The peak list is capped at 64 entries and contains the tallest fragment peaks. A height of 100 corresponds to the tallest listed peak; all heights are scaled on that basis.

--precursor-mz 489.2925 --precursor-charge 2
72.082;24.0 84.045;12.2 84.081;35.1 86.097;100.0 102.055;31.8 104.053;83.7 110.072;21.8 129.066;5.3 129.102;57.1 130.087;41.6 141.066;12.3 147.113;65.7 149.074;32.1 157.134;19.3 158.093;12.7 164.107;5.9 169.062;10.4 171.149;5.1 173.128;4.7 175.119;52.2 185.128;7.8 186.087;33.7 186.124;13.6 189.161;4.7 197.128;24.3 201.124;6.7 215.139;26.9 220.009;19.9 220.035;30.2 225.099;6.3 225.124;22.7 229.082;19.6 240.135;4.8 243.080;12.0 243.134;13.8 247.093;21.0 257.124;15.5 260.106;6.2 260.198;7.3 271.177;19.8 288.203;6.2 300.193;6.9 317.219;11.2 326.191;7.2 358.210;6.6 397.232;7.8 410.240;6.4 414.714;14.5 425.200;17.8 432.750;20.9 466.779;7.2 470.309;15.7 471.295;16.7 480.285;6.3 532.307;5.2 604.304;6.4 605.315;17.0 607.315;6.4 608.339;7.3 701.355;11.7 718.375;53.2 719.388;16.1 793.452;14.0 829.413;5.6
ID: LAK(cam)QYGIK
Chance of being right: 0.90
Modified residues: carbamidomethylation on K3 | Error: -0.1 ppm | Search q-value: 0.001 | Measured neutral mass: 976.570 Da
Peak identities:
| m/z | ion |
|---|---|
| 147.11 | y1 |
| 260.20 | y2 |
| 317.22 | y3 |
| 480.29 | y4 |
| 608.34 | y5 |
| 793.45 | y6 |
| 397.23 | y6++ |
| 432.75 | y7++ |
| 185.13 | b2 |
| 129.10 | y1-H2O |
| 130.09 | y1-NH3 |
| 300.19 | y3-NH3 |
| 701.36 | b6-NH3 |
| 157.13 | a2 |
| 84.05 | imm Q-NH3 |
| 84.08 | imm K-NH3 |
| 86.10 | imm L/I |

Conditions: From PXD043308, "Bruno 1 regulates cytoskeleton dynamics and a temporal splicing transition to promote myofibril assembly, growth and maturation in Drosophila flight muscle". Origin (species): Drosophila melanogaster. Sample details: material: flight muscle. Digestion protease: trypsin. Fragment spectra were generated by HCD and measured on Q Exactive HF.